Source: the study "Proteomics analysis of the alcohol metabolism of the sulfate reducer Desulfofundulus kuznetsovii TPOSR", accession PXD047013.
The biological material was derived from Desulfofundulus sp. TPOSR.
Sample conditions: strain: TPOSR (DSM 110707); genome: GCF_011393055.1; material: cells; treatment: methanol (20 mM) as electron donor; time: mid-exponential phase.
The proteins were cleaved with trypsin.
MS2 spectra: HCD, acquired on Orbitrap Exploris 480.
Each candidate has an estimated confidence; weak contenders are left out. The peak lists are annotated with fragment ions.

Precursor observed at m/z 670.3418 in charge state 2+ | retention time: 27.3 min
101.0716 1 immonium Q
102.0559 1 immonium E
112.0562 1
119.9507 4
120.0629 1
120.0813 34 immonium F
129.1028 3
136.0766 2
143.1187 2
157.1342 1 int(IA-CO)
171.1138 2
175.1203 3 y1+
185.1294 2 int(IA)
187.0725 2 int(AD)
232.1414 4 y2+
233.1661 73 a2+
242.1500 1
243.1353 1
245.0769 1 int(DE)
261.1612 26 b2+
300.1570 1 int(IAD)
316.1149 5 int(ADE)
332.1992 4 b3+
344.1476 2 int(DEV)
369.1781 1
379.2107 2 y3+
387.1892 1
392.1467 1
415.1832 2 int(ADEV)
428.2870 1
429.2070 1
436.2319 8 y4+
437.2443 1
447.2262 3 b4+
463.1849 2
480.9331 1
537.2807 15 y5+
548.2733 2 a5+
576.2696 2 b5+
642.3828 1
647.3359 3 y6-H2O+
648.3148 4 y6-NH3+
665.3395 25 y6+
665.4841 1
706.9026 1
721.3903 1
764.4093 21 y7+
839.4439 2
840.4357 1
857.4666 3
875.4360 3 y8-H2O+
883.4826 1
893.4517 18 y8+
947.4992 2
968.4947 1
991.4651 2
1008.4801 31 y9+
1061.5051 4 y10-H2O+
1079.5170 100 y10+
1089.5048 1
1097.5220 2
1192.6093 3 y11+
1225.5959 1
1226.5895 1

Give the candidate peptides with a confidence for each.
FIADEVQTGFGR (firm)

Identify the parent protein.
Putrescine aminotransferase (SAMN02745219_02967, A0A1M6KTR8, Desulfofundulus thermosubterraneus), residues 245 to 256.